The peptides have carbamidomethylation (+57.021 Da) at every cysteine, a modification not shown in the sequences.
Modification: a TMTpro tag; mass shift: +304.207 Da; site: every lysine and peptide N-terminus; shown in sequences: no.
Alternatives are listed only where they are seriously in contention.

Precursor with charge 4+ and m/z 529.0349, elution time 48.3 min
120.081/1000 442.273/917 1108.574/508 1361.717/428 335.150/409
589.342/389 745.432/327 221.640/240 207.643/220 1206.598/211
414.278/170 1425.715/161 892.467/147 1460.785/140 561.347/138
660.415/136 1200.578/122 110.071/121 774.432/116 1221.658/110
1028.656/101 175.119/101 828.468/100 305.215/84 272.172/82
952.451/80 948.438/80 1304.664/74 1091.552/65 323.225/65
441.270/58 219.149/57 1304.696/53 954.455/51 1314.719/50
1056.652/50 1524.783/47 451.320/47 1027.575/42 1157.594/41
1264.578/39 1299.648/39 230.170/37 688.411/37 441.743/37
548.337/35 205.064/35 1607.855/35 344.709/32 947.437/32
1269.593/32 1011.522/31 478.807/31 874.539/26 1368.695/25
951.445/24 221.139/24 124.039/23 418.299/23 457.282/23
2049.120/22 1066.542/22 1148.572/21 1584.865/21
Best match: HFVGM(ox)LPEKDCR
Chance of being right: 0.99
Molecular formula: C80[13C]14H151N21[15N]4O25S2
Monoisotopic mass: 2112.1105 Da
Measured neutral mass: 2112.110 Da
Peak assignments:
120.081/1000[imm(F)] 442.273/917[b1] 1108.574/508[y6] 1361.717/428[y9-CH4SO] 335.150/409[y2]
589.342/389[b2] 745.432/327[b4] 221.640/240[b1++] 207.643/220[none] 1206.598/211[none]
414.278/170[a1] 1425.715/161[y9] 892.467/147[b5] 1460.785/140[y10-CH4SO] 561.347/138[a2]
660.415/136[a3] 1200.578/122[none] 110.071/121[imm(H)] 774.432/116[internal PEKD] 1221.658/110[y7]
1028.656/101[none] 175.119/101[y1] 828.468/100[b5-CH4SO] 305.215/84[cleaved tag] 272.172/82[none]
952.451/80[none] 948.438/80[none] 1304.664/74[none] 1091.552/65[y6-NH3] 323.225/65[none]
441.270/58[none] 219.149/57[none] 1304.696/53[y8-CH4SO] 954.455/51[none] 1314.719/50[none]
1056.652/50[none] 1524.783/47[y10] 451.320/47[none] 1027.575/42[none] 1157.594/41[none]
1264.578/39[none] 1299.648/39[none] 230.170/37[none] 688.411/37[b3] 441.743/37[y4++]
548.337/35[internal KD] 205.064/35[internal GM(ox)] 1607.855/35[y11-CH4SO] 344.709/32[b3++] 947.437/32[none]
1269.593/32[none] 1011.522/31[y5] 478.807/31[none] 874.539/26[none] 1368.695/25[y8]
951.445/24[none] 221.139/24[none] 124.039/23[none] 418.299/23[none] 457.282/23[none]
2049.120/22[none] 1066.542/22[none] 1148.572/21[none] 1584.865/21[none]

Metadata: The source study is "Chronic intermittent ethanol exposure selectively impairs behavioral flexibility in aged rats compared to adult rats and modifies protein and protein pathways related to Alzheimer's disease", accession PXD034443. Sample source (organism): Rattus norvegicus. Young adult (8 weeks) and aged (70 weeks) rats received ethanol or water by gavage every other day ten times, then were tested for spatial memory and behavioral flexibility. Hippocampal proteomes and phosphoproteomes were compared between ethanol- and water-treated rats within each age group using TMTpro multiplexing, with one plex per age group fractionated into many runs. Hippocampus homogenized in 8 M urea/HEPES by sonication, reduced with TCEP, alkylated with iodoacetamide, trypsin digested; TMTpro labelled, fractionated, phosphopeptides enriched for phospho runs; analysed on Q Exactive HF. Sample details: material: hippocampus; time: young adult (8 weeks old at start); tmt mix: ethanol gavage and water gavage rats; fraction: 8. Digestion: trypsin. Run on Q Exactive HF.